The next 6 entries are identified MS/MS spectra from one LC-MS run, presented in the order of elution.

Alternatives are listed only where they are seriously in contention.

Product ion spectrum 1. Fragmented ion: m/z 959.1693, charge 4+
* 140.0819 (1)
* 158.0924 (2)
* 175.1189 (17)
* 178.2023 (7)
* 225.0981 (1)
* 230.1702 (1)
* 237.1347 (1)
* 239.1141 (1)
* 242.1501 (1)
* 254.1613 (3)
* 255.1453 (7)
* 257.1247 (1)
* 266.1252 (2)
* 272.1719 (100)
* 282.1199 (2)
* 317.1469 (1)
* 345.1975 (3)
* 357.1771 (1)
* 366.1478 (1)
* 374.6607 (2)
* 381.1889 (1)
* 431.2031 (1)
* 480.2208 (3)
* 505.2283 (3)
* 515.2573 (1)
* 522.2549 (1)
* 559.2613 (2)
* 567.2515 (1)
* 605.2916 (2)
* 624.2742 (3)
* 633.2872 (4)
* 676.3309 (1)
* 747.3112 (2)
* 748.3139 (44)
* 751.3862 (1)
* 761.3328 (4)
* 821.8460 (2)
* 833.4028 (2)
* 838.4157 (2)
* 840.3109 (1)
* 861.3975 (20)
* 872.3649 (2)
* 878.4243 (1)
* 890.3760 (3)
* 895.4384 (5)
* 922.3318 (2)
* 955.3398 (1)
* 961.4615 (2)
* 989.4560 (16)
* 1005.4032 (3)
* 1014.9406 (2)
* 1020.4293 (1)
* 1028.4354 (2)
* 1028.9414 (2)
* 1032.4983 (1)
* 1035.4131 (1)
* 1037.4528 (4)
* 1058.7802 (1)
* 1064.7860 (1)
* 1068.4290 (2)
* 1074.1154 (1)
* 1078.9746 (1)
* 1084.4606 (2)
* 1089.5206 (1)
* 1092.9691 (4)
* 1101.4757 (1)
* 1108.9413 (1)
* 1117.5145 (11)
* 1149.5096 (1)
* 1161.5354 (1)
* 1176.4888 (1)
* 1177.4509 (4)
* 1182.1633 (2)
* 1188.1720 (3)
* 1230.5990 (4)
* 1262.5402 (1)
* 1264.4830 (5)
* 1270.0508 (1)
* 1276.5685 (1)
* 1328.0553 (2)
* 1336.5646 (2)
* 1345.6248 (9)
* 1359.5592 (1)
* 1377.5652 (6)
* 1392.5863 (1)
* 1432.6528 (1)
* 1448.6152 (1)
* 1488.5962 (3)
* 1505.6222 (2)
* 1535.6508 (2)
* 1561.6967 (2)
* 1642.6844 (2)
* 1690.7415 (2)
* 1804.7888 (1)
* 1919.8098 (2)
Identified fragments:
ion	m/z
y1 +R	175.1189
y2 +P	272.1719
y4 +QD	515.2573
y6 +HV	751.3862
y7 +S	838.4157
y8 +G	895.4384
y9 +H	1032.4983
y10 +E	1161.5354
y11 +D	1276.5685
y13 +GD	1448.6152
y14 +S	1535.6508
y18^2	1014.9406
b1 +(+229.16)-D	345.1975
b2 +C(+57.02)	505.2283
b3 +Q	633.2872
b4 +D	748.3139
b5 +I	861.3975
b6 +Q	989.4560
b7 +Q	1117.5145
b8 +L	1230.5990
b9 +D	1345.6248
b10 +S	1432.6528
b11 +E	1561.6967
b12 +E	1690.7415
b13 +N	1804.7888
b14 +D	1919.8098
b15^2 +H	1028.9414
b16^2 +Q	1092.9691
b17^2 +L	1149.5096
b21^2	1336.5646
y1-NH3	158.0924
y2-H2O	254.1613
y2-NH3	255.1453
b15-NH3^2	1020.4293
b16-NH3^2	1084.4606
b20-H2O^2	1270.0508
b21-NH3^2	1328.0553
a3	605.2916
a5	833.4028
a6	961.4615
a7	1089.5206
int SH	225.0981
int HV	237.1347
int IQ	242.1501
int QQ	257.1247
int HQ	266.1252
int HGS	282.1199
int QDI	357.1771
int GSHV	381.1889
int HVQD	480.2208
whole tag	230.1702
Call: (+229.16)-DC(+57.02)QDIQQLDSEENDHQLSGDDEHGSHVQDPR picked at isotope +1
Match probability: 99%

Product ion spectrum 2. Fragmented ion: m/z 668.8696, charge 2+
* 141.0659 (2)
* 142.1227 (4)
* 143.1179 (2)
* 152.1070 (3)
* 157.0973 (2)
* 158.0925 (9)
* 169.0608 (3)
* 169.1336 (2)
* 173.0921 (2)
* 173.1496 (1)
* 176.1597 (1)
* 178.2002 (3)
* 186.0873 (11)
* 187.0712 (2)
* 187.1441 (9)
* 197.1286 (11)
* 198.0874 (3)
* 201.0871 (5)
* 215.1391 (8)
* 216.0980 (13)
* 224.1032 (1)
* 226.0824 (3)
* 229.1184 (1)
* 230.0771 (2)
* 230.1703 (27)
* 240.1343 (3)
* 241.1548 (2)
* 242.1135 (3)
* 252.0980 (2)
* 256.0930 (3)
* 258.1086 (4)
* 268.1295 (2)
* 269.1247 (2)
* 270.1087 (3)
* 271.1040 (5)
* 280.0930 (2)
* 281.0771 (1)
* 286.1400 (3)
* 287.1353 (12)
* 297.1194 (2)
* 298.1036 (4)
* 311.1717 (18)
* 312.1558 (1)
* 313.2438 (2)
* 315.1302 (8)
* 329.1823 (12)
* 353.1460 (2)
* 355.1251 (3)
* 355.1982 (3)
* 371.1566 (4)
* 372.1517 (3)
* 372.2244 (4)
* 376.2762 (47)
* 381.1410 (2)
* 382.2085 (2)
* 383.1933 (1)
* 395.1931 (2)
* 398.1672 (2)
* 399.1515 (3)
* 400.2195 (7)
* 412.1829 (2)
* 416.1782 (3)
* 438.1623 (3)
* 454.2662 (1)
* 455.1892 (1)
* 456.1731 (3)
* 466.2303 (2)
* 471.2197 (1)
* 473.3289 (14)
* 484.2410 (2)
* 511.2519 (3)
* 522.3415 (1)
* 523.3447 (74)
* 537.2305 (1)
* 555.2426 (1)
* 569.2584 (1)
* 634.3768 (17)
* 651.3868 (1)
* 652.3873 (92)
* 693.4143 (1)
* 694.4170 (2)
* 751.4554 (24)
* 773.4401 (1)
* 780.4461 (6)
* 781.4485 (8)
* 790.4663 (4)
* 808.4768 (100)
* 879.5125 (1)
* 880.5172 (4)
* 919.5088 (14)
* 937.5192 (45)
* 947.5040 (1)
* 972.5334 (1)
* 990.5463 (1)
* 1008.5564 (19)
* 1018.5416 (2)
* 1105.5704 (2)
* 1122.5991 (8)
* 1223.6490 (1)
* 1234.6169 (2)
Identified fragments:
ion	m/z
y1 +K(+229.16)	376.2762
y2 +F	523.3447
y3 +E	652.3873
y4 +V	751.4554
y5 +G	808.4768
y6 +E	937.5192
y7 +A	1008.5564
y8 +N	1122.5991
y9 +T	1223.6490
b2 +LT	215.1391
b3 +N	329.1823
b4 +A	400.2195
y3-H2O	634.3768
y5-H2O	790.4663
y6-H2O	919.5088
y7-H2O	990.5463
y8-NH3	1105.5704
b2-H2O	197.1286
b3-H2O	311.1717
b3-NH3	312.1558
b4-H2O	382.2085
b4-NH3	383.1933
b5-H2O	511.2519
b6-NH3	569.2584
a2	187.1441
a4	372.2244
int GV	157.0973
int NA-CO	158.0925
int EG-H2O	169.0608
int AE-CO	173.0921
int NA	186.0873
int EG	187.0712
int TN-H2O	198.0874
int AE	201.0871
int TN	216.0980
int VE	229.1184
int AEG	258.1086
int EGV-H2O	268.1295
int TNA-H2O	269.1247
int EGV	286.1400
int TNA	287.1353
int NAE-H2O	297.1194
int NAE	315.1302
int NAEG	372.1517
int TNAE	416.1782
whole tag	230.1703
Call: LTNAEGVEFK(+229.16)
Match probability: 99%

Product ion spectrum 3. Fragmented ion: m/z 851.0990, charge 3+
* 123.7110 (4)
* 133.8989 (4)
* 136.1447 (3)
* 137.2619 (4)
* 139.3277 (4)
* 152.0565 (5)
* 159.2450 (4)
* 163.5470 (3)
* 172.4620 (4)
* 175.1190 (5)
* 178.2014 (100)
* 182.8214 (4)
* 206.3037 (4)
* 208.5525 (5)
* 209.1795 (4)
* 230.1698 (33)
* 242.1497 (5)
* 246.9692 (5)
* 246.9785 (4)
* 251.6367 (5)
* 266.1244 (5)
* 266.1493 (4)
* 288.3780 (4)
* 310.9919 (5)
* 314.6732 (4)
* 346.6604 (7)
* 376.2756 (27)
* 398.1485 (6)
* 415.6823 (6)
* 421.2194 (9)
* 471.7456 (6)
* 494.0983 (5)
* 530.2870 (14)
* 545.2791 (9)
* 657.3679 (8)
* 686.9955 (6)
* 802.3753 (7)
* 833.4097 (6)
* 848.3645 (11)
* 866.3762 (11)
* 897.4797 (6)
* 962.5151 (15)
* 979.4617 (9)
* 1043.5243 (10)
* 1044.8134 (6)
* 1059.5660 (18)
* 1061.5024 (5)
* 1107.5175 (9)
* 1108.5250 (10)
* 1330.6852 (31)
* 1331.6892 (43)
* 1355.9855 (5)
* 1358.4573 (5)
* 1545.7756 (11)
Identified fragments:
ion	m/z
y1 +R	175.1190
y6	657.3679
y9 +PAH	962.5151
y10 +P	1059.5660
y10^2	530.2870
y13 +PSS	1330.6852
b3 +(+229.16)-EAD	545.2791
b6 +M(+15.99)SS	866.3762
b7 +I	979.4617
b8 +Q	1107.5175
b6-CH4SO	802.3753
b6-H2O	848.3645
b8-CH4SO	1043.5243
int AHG	266.1244
int PPA	266.1493
whole tag	230.1698
b8 isotope	1108.5250
y13 isotope	1331.6892
Call: (+229.16)-EADM(+15.99)SSIQIPSSPPAHGSPQLR picked at isotope +1
Match probability: 90%

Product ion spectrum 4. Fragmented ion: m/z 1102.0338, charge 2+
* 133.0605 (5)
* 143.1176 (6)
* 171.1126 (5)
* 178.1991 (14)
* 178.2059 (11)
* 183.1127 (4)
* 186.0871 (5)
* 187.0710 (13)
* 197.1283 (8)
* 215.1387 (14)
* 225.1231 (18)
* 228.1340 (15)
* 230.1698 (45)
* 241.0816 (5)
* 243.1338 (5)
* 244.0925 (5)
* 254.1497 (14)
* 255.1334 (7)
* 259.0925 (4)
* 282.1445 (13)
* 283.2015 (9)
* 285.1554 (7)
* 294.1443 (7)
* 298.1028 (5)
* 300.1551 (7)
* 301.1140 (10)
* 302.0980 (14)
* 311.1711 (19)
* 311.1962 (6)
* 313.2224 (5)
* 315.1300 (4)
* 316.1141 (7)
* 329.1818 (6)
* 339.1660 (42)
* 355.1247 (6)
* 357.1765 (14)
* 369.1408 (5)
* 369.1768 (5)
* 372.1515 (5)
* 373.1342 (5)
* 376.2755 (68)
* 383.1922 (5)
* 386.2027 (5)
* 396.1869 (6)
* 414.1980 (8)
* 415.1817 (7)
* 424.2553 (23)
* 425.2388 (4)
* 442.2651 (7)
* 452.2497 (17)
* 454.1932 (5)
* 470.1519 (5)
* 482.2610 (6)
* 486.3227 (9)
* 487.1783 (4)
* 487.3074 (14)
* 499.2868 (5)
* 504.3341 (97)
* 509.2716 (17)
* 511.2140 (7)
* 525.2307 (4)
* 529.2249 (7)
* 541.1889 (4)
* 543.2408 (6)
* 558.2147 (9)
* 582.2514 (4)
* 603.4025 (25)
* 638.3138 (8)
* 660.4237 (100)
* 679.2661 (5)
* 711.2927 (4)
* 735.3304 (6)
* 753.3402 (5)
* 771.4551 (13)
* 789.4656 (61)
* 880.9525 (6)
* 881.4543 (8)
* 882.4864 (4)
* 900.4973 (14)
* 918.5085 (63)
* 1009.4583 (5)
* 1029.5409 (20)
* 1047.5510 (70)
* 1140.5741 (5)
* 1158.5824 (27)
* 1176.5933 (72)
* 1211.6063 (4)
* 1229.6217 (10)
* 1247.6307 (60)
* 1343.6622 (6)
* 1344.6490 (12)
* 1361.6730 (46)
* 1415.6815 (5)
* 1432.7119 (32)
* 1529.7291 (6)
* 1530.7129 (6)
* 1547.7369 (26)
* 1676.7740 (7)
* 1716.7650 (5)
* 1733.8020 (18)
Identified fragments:
ion	m/z
y1 +K(+229.16)	376.2755
y2 +Q	504.3341
y3 +V	603.4025
y4 +G	660.4237
y5 +E	789.4656
y6 +E	918.5085
y7 +E	1047.5510
y8 +E	1176.5933
y9 +A	1247.6307
y10 +N	1361.6730
y11 +A	1432.7119
y12 +D	1547.7369
y13 +E	1676.7740
y14 +G	1733.8020
b2 +EL	243.1338
b3 +G	300.1551
b4 +G	357.1765
y2-H2O	486.3227
y2-NH3	487.3074
y5-H2O	771.4551
y6-H2O	900.4973
y7-H2O	1029.5409
y8-H2O	1158.5824
y9-H2O	1229.6217
y10-H2O	1343.6622
y10-NH3	1344.6490
y11-NH3	1415.6815
y12-H2O	1529.7291
y12-NH3	1530.7129
y14-NH3	1716.7650
b2-H2O	225.1231
b3-H2O	282.1445
b4-H2O	339.1660
b5-H2O	452.2497
b6-H2O	509.2716
b7-H2O	638.3138
b8-H2O	753.3402
b11-H2O	1009.4583
a2	215.1387
a4	329.1818
int LG-CO	143.1176
int LG	171.1126
int AN	186.0871
int GE	187.0710
int VQ	228.1340
int EE-H2O	241.0816
int EE	259.0925
int GVQ	285.1554
int EDA-H2O	298.1028
int DAN	301.1140
int GED	302.0980
int NAE	315.1300
int EDA	316.1141
int DANA	372.1515
int GEDA	373.1342
int EGVQ	414.1980
int LGED	415.1817
whole tag	230.1698
Call: ELGGLGEDANAEEEEGVQK(+229.16)
Match probability: 99%

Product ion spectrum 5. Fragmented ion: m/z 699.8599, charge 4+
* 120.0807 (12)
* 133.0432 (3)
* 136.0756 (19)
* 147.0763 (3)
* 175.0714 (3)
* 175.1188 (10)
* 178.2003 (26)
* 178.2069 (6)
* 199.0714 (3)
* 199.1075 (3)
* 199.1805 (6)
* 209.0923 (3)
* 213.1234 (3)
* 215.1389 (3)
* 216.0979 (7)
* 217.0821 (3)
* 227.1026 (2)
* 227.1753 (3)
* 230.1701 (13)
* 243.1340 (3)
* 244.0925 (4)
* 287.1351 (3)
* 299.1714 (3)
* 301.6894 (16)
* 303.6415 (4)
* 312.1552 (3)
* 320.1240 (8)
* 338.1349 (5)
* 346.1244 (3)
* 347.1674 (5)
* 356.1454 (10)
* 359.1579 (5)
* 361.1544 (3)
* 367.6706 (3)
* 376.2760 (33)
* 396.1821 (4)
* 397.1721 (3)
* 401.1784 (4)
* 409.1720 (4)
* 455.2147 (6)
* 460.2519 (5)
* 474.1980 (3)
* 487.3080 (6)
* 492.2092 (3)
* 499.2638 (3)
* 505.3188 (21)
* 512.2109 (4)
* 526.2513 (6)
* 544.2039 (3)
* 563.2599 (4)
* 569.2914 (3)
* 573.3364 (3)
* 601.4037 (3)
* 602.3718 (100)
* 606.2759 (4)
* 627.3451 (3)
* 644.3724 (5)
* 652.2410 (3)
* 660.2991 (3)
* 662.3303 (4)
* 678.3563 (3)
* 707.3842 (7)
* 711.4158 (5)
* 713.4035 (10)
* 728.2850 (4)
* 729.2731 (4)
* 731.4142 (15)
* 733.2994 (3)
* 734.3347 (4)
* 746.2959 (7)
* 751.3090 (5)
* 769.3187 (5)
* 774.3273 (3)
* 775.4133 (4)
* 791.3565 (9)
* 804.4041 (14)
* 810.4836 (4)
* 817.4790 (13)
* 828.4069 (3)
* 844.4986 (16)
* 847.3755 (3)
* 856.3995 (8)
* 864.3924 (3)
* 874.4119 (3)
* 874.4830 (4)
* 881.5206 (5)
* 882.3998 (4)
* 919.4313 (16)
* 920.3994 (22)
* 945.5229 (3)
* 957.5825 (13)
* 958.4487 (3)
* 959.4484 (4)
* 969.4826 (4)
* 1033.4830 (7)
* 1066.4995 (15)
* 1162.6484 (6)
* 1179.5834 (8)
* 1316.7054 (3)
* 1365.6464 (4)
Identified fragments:
ion	m/z
y1 +K(+229.16)	376.2760
y2 +E	505.3188
y3 +P	602.3718
y3^2	301.6894
y4 +E	731.4142
y5 +I	844.4986
y6 +I	957.5825
b2 +SS	175.0714
b3 +Y	338.1349
b4 +A	409.1720
b7 +TC(+57.02)V	769.3187
b8 +L	882.3998
y2-H2O	487.3080
y4-H2O	713.4035
b3-H2O	320.1240
b5-H2O	492.2092
b6-H2O	652.2410
b7-H2O	751.3090
b8-H2O	864.3924
a2	147.0763
int SE-H2O	199.0714
int EP-CO	199.1075
int II-CO	199.1805
int EP-H2O	209.0923
int IE-CO	215.1389
int NT	216.0979
int SE	217.0821
int EP	227.1026
int II	227.1753
int IE	243.1340
int EN	244.0925
int TNA	287.1351
int NAI	299.1714
int SEE	346.1244
int EPE	356.1454
int TC(+57.02)V	361.1544
int NTNA	401.1784
imm C(cam)	133.0432
imm Y	136.0756
whole tag	230.1701
Call: SSYATC(+57.02)VLVSEENTNAIIIEPEK(+229.16)
Match probability: 99%

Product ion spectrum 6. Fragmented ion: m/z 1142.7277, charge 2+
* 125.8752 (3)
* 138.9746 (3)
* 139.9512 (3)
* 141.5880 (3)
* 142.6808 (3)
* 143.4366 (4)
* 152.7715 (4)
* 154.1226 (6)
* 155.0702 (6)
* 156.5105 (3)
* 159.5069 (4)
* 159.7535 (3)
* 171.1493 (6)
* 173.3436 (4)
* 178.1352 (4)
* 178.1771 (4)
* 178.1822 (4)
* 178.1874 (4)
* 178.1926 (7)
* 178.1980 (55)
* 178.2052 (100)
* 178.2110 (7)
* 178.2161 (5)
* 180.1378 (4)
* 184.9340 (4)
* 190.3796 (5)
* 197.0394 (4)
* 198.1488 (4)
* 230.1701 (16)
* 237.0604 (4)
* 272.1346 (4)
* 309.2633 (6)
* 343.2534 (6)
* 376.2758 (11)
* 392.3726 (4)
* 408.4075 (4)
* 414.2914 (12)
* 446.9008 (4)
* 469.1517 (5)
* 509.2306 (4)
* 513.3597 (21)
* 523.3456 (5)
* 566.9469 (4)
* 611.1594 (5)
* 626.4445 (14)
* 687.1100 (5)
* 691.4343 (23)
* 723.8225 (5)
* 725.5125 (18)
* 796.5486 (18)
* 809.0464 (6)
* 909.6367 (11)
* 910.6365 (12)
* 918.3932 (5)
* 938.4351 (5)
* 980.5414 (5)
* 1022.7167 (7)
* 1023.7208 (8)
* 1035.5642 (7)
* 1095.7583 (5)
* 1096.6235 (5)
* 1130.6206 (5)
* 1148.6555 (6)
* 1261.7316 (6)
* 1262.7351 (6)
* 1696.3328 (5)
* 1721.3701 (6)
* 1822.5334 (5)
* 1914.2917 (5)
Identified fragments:
ion	m/z
y1 +K(+229.16)	376.2758
y2 +F	523.3456
y4 +PA	691.4343
y7 +EQS	1035.5642
y8 +L	1148.6555
y9 +I	1261.7316
b1 +(+229.16)-L	343.2534
b2 +A	414.2914
b3 +V	513.3597
b4 +L	626.4445
b5 +V	725.5125
b6 +A	796.5486
b7 +L	909.6367
b8 +I	1022.7167
whole tag	230.1701
b7 isotope	910.6365
b8 isotope	1023.7208
y9 isotope	1262.7351
Call: (+229.16)-LAVLVALIILEQSPAFK(+229.16) picked at isotope +1
Match probability: 99%

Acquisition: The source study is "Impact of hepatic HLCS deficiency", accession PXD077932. The sample is from Mus musculus. Study of how liver-specific loss of the biotin ligase Hlcs, which removes all biotin-dependent carboxylation, changes the liver proteome. Livers of 24 h fasted Hlcs floxed mice injected with eGFP (control) or iCre virus were pooled in one TMT 10-plex set and fractionated into 24 fractions. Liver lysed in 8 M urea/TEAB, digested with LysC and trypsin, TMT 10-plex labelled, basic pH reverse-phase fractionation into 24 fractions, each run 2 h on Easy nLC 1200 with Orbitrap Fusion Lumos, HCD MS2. The sample: run type: fraction series; material: liver; genotype: Hlcs floxed; time: 24 h fasted; tmt mix: eGFP-injected control and iCre-injected Hlcs liver knockout; fraction: 21. Enzyme: trypsin. MS/MS on Orbitrap Fusion Lumos, fragmentation by HCD.